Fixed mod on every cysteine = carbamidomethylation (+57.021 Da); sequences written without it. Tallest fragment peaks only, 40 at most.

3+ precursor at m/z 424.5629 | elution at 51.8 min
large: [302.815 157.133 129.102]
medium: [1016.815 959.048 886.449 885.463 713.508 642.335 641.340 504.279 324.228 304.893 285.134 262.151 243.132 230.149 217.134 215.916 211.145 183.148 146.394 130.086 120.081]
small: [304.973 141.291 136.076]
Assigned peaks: {"262.15": "y2", "504.28": "y4", "641.34": "y5", "885.46": "y7", "157.13": "a2", "120.08": "Imm-F"}
Candidate peptides:
1) AITTPFHIESR: 90%
Theoretical neutral mass: 1270.6670 Da
Intensity explained: 34%
Bond coverage: 4 of 10
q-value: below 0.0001
Source protein: Molybdopterin adenylyltransferase (mog, B4F2V4)
Protein positions: 35-45
Organism: Proteus mirabilis
Residues the ladder does not order: A1-T4, P5-F6, I8-E9, S10-R11

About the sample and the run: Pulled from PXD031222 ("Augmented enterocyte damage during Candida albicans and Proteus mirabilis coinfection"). Species in the dataset: Candida albicans and Proteus mirabilis HI4320. Proteolytic enzyme: trypsin. The instrument was Q Exactive HF.